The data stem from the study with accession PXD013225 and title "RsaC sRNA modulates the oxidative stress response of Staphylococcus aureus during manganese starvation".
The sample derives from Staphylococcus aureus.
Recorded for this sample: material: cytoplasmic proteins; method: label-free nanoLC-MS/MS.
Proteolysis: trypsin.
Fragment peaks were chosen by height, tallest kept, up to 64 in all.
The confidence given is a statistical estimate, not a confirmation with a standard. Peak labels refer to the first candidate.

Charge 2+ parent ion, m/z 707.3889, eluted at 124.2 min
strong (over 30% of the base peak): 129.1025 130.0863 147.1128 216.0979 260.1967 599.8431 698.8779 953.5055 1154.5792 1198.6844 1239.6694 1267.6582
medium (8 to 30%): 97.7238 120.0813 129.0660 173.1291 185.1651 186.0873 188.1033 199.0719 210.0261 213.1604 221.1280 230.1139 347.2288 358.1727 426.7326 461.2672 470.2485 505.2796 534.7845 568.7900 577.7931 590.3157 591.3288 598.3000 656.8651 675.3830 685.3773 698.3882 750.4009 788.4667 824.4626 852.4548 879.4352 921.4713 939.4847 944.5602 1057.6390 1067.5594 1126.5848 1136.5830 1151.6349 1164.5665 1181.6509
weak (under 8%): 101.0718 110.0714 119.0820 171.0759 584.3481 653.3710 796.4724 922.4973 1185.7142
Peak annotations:
m/z 147.1128: y1
m/z 260.1967: y2
m/z 347.2288: y3
m/z 461.2672: y4
m/z 590.3157: y5
m/z 1198.6844: y10
m/z 599.8431: y10²⁺
m/z 656.8651: y11²⁺
m/z 216.0979: b2
m/z 598.3000: b5
m/z 824.4626: b7
m/z 953.5055: b8
m/z 1154.5792: b10
m/z 577.7931: b10²⁺
m/z 1267.6582: b11
m/z 129.1025: y1-H2O
m/z 130.0863: y1-NH3
m/z 1181.6509: y10-NH3
m/z 591.3288: y10-NH3²⁺
m/z 199.0719: b2-NH3
m/z 568.7900: b10-H2O²⁺
m/z 188.1033: a2
m/z 796.4724: a7
m/z 1126.5848: a10
m/z 1239.6694: a11
m/z 698.3882: parent-H2O²⁺
m/z 698.8779: parent-NH3²⁺
Interpretation: TNPERLIENSIK [0.99]
Chemical formula: C60H104N18O21 | Intensity explained: 66% | Protein: Large ribosomal subunit protein uL13 (rplM, Q99S51) | Residues: 96-107 | Observed mass: 1412.763 Da